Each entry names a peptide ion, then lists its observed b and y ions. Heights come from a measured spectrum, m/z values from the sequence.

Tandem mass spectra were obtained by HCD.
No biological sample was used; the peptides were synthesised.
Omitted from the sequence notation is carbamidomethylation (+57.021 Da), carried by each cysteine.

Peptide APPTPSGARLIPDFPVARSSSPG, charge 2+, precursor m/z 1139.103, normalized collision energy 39
169.097 26 b2;
173.092 20 y2;
260.124 5 y3;
266.150 6 b3;
367.198 6 b4;
590.289 4 y6;
835.442 6 b9;
835.455 6 y16^2;
857.448 9 y9;
907.481 9 y18^2;
922.513 3 b18^2;
956.008 5 y19^2;
1004.516 100 y10;
1055.058 3 y21^2;
1061.610 6 b11;
1103.584 5 y22^2;
1216.596 26 y12;
1273.690 63 b13;
1329.680 5 y13;
1420.758 4 b14;
1442.764 5 y14

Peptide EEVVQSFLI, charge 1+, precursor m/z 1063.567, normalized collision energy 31
245.186 8 y2;
259.092 71 b2;
358.161 100 b3;
457.229 30 b4;
585.288 8 b5;
607.345 5 y5;
672.320 13 b6;
819.388 4 b7;
932.472 3 b8

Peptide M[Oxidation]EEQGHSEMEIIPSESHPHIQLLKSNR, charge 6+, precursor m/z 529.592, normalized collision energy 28
175.119 2 y1;
277.085 2 b2;
376.194 2 y3;
402.575 2 y10^3;
406.128 1 b3;
429.761 1 y7^2;
472.674 3 b8^2;
486.303 2 y8^2;
504.289 3 y4;
520.286 2 y13^3;
534.186 1 b4;
538.195 6 b9^2;
549.297 7 y14^3;
554.833 1 y9^2;
581.648 100 y15^3;
602.716 34 b10^2;
603.359 11 y10^2;
617.373 2 y5;
619.343 2 y16^3;
659.258 5 b11^2;
671.889 1 y11^2;
715.405 3 y12^2;
730.457 1 y6;
772.340 1 b20^3;
779.926 3 y13^2;
823.442 7 y14^2;
858.516 2 y7;
944.341 1 b8;
971.600 1 y8;
1075.382 2 b9;
1204.425 9 b10;
1205.711 1 y10;
1317.509 1 b11

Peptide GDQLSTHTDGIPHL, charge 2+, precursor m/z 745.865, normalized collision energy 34
132.102 2 y1;
173.056 13 b2;
269.161 57 y2;
301.114 39 b3;
366.214 100 y3;
414.198 4 b4;
445.230 4 y8^2;
495.754 2 y9^2;
536.319 6 y5;
539.270 4 y10^2;
595.812 2 y11^2;
651.346 8 y6;
680.318 3 b13^2;
739.337 7 b7;
752.394 8 y7;
840.385 7 b8;
889.453 7 y8;
955.412 7 b9;
990.500 5 y9;
1012.433 27 b10;
1077.532 11 y10;
1125.517 32 b11;
1190.616 3 y11;
1222.570 3 b12

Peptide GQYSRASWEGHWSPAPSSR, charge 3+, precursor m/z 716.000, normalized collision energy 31
175.119 7 y1;
186.087 9 b2;
262.151 1 y2;
307.666 4 y6^2;
349.151 1 b3;
446.236 12 y4;
512.752 9 y9^2;
517.273 6 y5;
541.262 9 y10^2;
592.284 1 b5;
605.784 1 y11^2;
614.326 100 y6;
630.281 54 b11^2;
663.321 1 b6;
701.358 100 y7;
723.321 28 b12^2;
742.339 1 y13^2;
750.353 4 b7;
766.837 35 b13^2;
850.882 4 b15^2;
887.437 61 y8;
899.408 3 b16^2;
899.424 3 y16^2;
936.432 7 b8;
980.956 4 y17^2;
1024.496 1 y9;
1065.475 18 b9;
1081.517 3 y10;
1122.496 36 b10;
1259.555 12 b11

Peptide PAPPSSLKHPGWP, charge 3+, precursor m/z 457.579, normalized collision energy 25
116.071 100 y1;
169.097 40 b2;
266.150 3 b3;
302.150 12 y2;
359.171 4 y3;
456.224 19 y4;
458.256 89 b9^2;
535.293 39 b11^2;
537.267 8 b6;
553.293 13 y10^2;
601.819 68 y11^2;
628.333 23 b12^2;
637.338 10 y12^2;
778.446 3 b8;
1105.579 3 y10

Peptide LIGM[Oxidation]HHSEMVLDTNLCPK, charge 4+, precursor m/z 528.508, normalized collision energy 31
147.113 16 y1;
227.175 17 b2;
244.166 51 y2;
284.197 5 b3;
351.493 8 b9^3;
404.196 31 y3;
422.211 16 b11^3;
480.745 3 y8^2;
517.280 33 y4;
526.736 100 b9^2;
530.279 6 y9^2;
576.270 40 b10^2;
631.323 22 y5;
632.812 6 b11^2;
690.326 16 b12^2;
732.371 15 y6;
772.366 38 y13^2;
847.398 29 y7;
854.413 2 b15^2;
960.482 3 y8;
1052.465 7 b9;
1151.534 3 b10

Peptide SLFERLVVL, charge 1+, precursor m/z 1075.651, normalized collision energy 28
599.424 64 y5;
633.336 46 b5;
746.420 31 b6;
845.488 39 b7;
944.556 100 b8

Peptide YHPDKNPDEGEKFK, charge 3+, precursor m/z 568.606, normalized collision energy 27
147.113 1 y1;
294.181 1 y2;
301.130 54 b2;
369.195 1 y6^2;
378.177 1 b6^2;
398.182 1 b3;
422.276 1 y3;
426.704 1 b7^2;
426.709 1 y7^2;
475.235 4 y8^2;
484.217 2 b8^2;
513.209 1 b4;
532.256 1 y9^2;
548.738 1 b9^2;
551.319 1 y4;
596.304 5 y10^2;
608.340 2 y5;
641.304 1 b5;
641.770 1 b11^2;
653.817 1 y11^2;
702.344 100 y12^2;
705.818 1 b12^2;
737.383 3 y6;
755.347 1 b6;
770.873 1 y13^2;
779.352 1 b13^2;
852.400 1 b7;
852.410 1 y7;
949.463 4 y8;
967.427 1 b8;
1063.505 2 y9;
1191.600 1 y10

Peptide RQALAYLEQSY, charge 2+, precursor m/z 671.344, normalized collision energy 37
182.081 60 y1;
269.113 37 y2;
285.167 3 b2;
352.198 3 b6^2;
356.204 4 b3;
397.172 2 y3;
408.740 1 b7^2;
469.288 14 b4;
540.325 55 b5;
703.389 100 b6;
816.473 53 b7;
945.515 70 b8;
1073.574 15 b9;
1160.606 2 b10

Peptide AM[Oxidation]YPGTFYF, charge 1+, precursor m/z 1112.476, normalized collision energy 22
219.080 2 b2;
382.143 3 b3;
479.196 1 b4;
536.217 2 b5;
577.266 1 y4;
637.265 12 b6;
731.340 100 y6;
784.333 39 b7;
894.403 36 y7;
947.397 29 b8;
1041.439 1 y8